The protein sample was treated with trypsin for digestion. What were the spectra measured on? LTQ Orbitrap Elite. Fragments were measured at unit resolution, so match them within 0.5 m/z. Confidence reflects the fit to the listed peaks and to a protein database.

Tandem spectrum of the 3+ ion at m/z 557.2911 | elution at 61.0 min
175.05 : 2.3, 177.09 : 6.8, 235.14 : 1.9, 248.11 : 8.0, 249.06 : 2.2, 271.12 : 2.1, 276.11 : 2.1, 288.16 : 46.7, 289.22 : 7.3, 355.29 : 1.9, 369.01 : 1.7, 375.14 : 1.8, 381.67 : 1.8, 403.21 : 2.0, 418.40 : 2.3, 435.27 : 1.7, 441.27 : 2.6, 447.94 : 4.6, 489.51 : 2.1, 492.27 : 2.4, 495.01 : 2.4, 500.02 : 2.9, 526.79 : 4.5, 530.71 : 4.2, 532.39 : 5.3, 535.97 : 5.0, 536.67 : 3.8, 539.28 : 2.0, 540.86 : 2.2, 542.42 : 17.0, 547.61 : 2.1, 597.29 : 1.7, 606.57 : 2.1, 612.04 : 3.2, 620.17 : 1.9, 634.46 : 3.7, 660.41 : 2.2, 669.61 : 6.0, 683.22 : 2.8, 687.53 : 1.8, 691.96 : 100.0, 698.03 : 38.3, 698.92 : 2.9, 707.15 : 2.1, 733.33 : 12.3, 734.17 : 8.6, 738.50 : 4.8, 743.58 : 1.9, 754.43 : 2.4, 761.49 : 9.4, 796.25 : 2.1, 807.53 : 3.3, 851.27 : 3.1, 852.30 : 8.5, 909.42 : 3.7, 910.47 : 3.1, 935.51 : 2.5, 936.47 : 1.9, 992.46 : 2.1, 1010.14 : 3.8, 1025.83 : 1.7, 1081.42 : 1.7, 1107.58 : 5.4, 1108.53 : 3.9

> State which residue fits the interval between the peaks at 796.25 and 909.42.
A gap of 113.17 fits leucine or isoleucine (L/I), residue mass 113.08.

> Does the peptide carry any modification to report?
Yes, the peptide is modified: carbamidomethylation on the N-terminus.

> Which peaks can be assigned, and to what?
y1 +R 175.05, y2 +L 288.16, y3 +D 403.21, y4 +E 532.39, y6 +TK 761.49, y10^2 612.04, y11^2 +D 669.61, y12^2 +G 698.03, y13^2 +A 733.33, b2 +(cam)-FA 276.11, b7 796.25, b8 +L 909.42, b11^2 +TKE 634.46, b12^2 +D 691.96, y2-NH3 271.12, b9-H2O 992.46, a1 177.09, a2 248.11

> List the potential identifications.
#1 (cam)-FAGDKGYLTKEDLR (confidence 0.90)